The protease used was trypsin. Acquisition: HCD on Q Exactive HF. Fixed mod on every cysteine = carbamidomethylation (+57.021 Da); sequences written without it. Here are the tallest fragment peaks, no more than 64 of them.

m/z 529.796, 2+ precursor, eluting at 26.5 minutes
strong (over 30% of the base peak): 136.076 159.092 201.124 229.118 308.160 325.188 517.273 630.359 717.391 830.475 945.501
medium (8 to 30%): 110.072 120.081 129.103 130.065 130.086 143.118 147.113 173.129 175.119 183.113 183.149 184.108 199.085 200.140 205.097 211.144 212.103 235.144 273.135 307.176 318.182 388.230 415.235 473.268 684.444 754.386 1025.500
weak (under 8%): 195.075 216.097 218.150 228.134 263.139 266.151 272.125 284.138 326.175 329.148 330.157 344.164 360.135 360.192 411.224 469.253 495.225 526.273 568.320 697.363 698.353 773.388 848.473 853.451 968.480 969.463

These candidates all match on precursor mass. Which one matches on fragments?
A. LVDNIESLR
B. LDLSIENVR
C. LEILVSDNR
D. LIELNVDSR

Answer: B, LDLSIENVR. b and y ions with a match: 2 for A, 8 for B, 2 for C and 2 for D.

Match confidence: 0.99
What each peak is: 175.119 y1; 201.124 a2; 229.118 b2; 388.230 y3; 411.224 b4-H2O; 517.273 y4; 630.359 y5; 717.391 y6; 830.475 y7; 945.501 y8